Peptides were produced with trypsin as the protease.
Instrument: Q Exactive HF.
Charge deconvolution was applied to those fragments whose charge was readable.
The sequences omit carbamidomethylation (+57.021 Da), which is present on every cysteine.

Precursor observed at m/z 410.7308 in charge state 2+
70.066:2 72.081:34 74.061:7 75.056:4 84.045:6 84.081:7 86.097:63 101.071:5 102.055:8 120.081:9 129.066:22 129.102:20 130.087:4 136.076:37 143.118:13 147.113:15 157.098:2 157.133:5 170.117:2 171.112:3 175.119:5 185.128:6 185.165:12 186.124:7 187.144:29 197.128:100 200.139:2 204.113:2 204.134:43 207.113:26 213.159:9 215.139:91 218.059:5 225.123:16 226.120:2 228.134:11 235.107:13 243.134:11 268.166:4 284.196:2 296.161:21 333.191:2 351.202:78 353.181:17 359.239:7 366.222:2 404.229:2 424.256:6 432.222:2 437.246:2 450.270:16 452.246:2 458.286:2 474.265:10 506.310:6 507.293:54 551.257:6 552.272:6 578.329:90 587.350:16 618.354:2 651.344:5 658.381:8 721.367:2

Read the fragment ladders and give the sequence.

In neutral form, the 2+ precursor at m/z 410.7308 has a mass of 819.447 Da.

Starting from water plus a proton (19.018), the y series reads from the C-terminus:
y1 147.113: +128.095 = K
y2 204.134: +57.021 = G
y3 351.202: +147.068 = F
y4 450.270: +99.068 = V
y5 507.293: +57.023 = G
y6 578.329: +71.036 = A
Step from the final y ion to the whole peptide (MH+): 242.13 = maybe E + L/I, or K + N; order not shown

Combined: <gap 242.13>AGVFGK. These steps give only the mass of each gap.

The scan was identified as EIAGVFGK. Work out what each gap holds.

EI weighs 242.127, for the gap of 242.13.
Peptide mass: 819.449 Da (calculated).

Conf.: 99%
Ion assignments: y1 at 147.113 | y2 at 204.134 | y3 at 351.202 | y4 at 450.270 | y5 at 507.293 | y6 at 578.329 | b2 at 243.134 | y1-H2O at 129.102 | y1-NH3 at 130.087 | y2-H2O at 186.124 | y3-H2O at 333.191 | b2-H2O at 225.123 | b3-H2O at 296.161 | b4-H2O at 353.181 | b5-H2O at 452.246 | a1 at 102.055 | a2 at 215.139 | int. AG-CO at 101.071 | int. AG at 129.066 | int. GV at 157.098 | int. IA-CO at 157.133 | int. IA at 185.128 | int. AGV at 228.134 | immonium V at 72.081 | immonium E-H2O at 84.045 | immonium K-NH3 at 84.081 | immonium L/I at 86.097 | immonium F at 120.081